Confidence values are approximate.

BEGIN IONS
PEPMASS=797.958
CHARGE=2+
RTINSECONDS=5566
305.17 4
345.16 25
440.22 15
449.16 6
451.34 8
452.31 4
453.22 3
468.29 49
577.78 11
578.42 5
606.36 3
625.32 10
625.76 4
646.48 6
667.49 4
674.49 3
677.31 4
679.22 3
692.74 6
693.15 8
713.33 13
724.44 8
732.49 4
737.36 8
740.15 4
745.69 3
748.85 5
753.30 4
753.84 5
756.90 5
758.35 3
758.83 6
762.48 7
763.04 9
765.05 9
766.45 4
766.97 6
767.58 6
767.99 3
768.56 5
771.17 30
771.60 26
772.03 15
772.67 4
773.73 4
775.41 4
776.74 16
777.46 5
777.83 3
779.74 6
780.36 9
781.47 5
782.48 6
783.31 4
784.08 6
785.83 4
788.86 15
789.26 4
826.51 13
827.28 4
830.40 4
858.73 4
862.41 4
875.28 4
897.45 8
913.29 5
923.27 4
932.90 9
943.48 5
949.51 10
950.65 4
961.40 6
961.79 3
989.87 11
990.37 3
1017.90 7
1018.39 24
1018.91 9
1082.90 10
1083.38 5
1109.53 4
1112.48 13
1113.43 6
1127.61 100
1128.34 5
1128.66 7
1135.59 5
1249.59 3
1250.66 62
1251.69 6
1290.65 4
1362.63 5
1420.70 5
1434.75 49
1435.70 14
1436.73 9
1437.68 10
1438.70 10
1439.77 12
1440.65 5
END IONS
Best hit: [+304.2071]-YPSLGTVLDGLR (prob. 98%)
PTMs: a TMTpro tag on the N-terminus | Formula: C66[13C]7H120N16[15N]2O21 | Calculated mass: 1593.9051 Da | Explained intensity: 32% | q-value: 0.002 | Protein: Cell division protein FtsI [Peptidoglycan synthetase] (KY5_3357, A0A291QA78) | Residues: 206-217 | Precursor neutral mass: 1593.901 Da | Stretches of unproven order: P2-S3, G5-L8, G10-L11
Peak identities:
- y3, 345.16
- a1, 440.22
- b1, 468.29
- a4, 737.36
- parent-H2O 2+, 788.86
- y8, 830.40
- y9, 943.48
- y11-H2O, 1109.53
- y11, 1127.61
- b8, 1135.59
- b9, 1250.66
- b9 13C, 1251.69
- b11, 1420.70

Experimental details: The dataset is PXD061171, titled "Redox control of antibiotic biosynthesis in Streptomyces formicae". Sample source (organism): Streptomyces formicae. Enzyme used for proteolysis: trypsin. Tandem mass spectra were obtained on Orbitrap Eclipse by means of CID fragmentation. Expect fragment mass errors of up to 0.5 m/z.